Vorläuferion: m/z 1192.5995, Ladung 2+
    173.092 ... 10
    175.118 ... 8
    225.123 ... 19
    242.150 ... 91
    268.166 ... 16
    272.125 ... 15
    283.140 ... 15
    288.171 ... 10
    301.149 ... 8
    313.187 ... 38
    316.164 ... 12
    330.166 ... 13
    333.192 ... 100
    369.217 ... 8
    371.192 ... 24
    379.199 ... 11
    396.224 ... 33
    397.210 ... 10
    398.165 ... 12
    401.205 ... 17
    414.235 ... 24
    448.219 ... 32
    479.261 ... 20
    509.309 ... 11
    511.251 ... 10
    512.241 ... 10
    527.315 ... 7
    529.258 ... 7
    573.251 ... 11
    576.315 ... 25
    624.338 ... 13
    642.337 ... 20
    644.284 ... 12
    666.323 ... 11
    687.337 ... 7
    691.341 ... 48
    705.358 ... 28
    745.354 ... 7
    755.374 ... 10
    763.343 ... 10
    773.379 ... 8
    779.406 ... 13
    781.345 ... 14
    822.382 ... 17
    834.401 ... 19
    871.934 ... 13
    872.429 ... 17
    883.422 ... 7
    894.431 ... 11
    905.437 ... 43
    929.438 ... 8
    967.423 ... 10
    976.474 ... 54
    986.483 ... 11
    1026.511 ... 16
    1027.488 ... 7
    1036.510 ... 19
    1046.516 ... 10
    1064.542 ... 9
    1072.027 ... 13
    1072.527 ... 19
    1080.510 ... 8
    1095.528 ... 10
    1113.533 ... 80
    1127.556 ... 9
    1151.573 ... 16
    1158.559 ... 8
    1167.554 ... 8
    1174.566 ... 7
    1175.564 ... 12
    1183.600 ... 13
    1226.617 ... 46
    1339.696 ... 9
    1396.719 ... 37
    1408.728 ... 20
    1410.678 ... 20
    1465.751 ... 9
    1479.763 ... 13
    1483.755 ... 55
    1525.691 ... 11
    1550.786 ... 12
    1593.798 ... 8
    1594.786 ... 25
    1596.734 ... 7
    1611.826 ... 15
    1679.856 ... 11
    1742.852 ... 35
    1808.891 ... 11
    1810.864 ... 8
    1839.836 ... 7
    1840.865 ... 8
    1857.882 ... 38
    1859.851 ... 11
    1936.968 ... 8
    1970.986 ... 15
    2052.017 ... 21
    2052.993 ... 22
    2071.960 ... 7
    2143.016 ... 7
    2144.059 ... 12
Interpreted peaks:
y2	333.19
b2	242.15
y9	1113.53
y13	1483.76
y8	976.47
y10	1226.62
y7	905.44
y16	1857.88
b3	313.19
y12	1396.72
y15	1742.85
b4-H2O	396.22
y3	448.22
y5	705.36
y4	576.32
y14-NH3	1594.79
b4	414.24
b19	2052.02
b13	1408.73
y6	834.40
y18++	1036.51
y19++ M+1	1072.53
b2-NH3	225.12
y15++ M+1	872.43
internal ATLD	401.21
b19++	1026.51
y17	1970.99
internal QAT-H2O	283.14
y14	1611.83
internal AAE	272.13
internal TLD	330.17
b6-H2O	624.34
y19++	1072.03
b14	1479.76
precursor-H2O++	1183.60
y15++	871.93
y2-NH3	316.16
b15	1550.79
b17	1808.89
b5-H2O	509.31
b16	1679.86
b7-H2O	755.37
internal AT	173.09
y9-H2O	1095.53
b4-NH3	397.21
y20-NH3++	1127.56
y11	1339.70
y13-H2O	1465.75
b18	1936.97
y16-NH3	1840.87
y14-H2O	1593.80
internal QAT	301.15
y16++	929.44
b7	773.38
b10-H2O	1027.49
b5	527.32
Top candidate: LQATLDMQSGIIHAAEEKDWK
Posterior probability: 0.99
PTMs: none
Intensity explained: 70%
Protein: 26S proteasome non-ATPase regulatory subunit 11 (Psmd11, Q8BG32)
Location: 206-226
Precursor neutral mass: 2383.184 Da
Residues whose order the peaks leave open: L1-Q2, W20-K21

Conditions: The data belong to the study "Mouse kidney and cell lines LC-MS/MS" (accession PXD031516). Derived from Mus musculus. Sample details: genotype: wild type. Digest: trypsin. Ion dissociation was performed by HCD.